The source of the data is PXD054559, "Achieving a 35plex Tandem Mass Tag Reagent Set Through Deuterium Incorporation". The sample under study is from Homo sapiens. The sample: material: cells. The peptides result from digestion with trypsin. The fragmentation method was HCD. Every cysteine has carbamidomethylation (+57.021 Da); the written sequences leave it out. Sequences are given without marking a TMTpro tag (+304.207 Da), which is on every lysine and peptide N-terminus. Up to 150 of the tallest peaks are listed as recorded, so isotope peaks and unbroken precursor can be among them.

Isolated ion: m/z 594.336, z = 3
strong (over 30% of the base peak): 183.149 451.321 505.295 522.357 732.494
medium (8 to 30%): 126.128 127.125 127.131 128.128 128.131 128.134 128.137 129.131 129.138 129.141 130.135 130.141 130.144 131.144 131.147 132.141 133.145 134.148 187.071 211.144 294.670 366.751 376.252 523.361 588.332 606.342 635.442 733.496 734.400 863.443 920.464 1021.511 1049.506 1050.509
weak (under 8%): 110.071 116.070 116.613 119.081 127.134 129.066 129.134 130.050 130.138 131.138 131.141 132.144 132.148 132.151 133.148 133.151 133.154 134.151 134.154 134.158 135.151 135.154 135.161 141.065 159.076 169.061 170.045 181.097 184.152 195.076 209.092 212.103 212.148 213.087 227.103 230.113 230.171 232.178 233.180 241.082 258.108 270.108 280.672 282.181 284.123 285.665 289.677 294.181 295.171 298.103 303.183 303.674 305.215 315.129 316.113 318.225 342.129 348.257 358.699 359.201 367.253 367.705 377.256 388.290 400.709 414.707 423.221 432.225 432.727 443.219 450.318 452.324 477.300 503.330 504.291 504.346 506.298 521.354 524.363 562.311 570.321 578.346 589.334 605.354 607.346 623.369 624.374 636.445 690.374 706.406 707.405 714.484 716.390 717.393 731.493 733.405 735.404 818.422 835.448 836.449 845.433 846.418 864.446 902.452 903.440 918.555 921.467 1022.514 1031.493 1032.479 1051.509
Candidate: AETQEGEPIAK
Est. probability: 99%
Modifications: only the fixed ones
Molecular formula: C65[13C]14H131N15[15N]4O26
Calculated mass: 1779.9864 Da
Cleavages seen: 10 of 10
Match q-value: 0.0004
Organism: Homo sapiens
Residues the ladder does not order: none
Fragment ions: 126.128 is reporter ion | 127.125 is reporter ion | 127.131 is reporter ion | 127.134 is reporter ion | 128.128 is reporter ion | 128.131 is reporter ion | 128.134 is reporter ion | 128.137 is reporter ion | 129.131 is reporter ion | 129.134 is reporter ion | 129.138 is reporter ion | 129.141 is reporter ion | 130.135 is reporter ion | 130.138 is reporter ion | 130.141 is reporter ion | 130.144 is reporter ion | 131.138 is reporter ion | 131.141 is reporter ion | 131.144 is reporter ion | 131.147 is reporter ion | 132.141 is reporter ion | 132.144 is reporter ion | 132.148 is reporter ion | 132.151 is reporter ion | 133.145 is reporter ion | 133.148 is reporter ion | 133.151 is reporter ion | 133.154 is reporter ion | 134.148 is reporter ion | 134.151 is reporter ion | 134.154 is reporter ion | 134.158 is reporter ion | 135.151 is reporter ion | 135.154 is reporter ion | 135.161 is reporter ion | 159.076 is internal-EG-CO | 169.061 is internal-EG-H2O | 183.149 is internal-PI-CO | 184.152 is internal-PI-CO 13C | 187.071 is internal-EG | 209.092 is internal-EP-H2O | 211.144 is internal-PI | 212.103 is internal-TQ-H2O | 212.148 is internal-PI 13C | 227.103 is internal-EP | 230.113 is internal-TQ | 258.108 is internal-QE | 282.181 is internal-PIA | 284.123 is internal-GEP | 298.103 is internal-EGE-H2O | 305.215 is intact tag | 315.129 is internal-QEG | 316.113 is internal-EGE | 318.225 is y3++ | 348.257 is a1 | 366.751 is y4++ | 367.253 is y4++ 13C | 376.252 is b1 | 377.256 is b1 13C | 451.321 is y1 | 452.324 is y1 13C | 477.300 is a2 | 504.346 is y2-H2O | 505.295 is b2 | 506.298 is b2 13C | 522.357 is y2 | 523.361 is y2 13C | 524.363 is y2 13C2 | 578.346 is a3 | 588.332 is y8++ | 606.342 is b3 | 607.346 is b3 13C | 635.442 is y3 | 636.445 is y3 13C | 706.406 is a4 | 707.405 is a4 13C | 714.484 is y4-H2O | 716.390 is b4-H2O | 717.393 is b4-H2O 13C | 732.494 is y4 | 733.496 is y4 13C | 734.400 is b4 | 735.404 is b4 13C | 835.448 is a5 | 836.449 is a5 13C | 845.433 is b5-H2O | 846.418 is b5-NH3 | 863.443 is b5 | 864.446 is b5 13C | 902.452 is b6-H2O | 903.440 is b6-NH3 | 918.555 is y6 | 920.464 is b6 | 921.467 is b6 13C | 1021.511 is a7 | 1022.514 is a7 13C | 1031.493 is b7-H2O | 1032.479 is b7-NH3 | 1049.506 is b7 | 1050.509 is b7 13C | 1051.509 is b7 13C2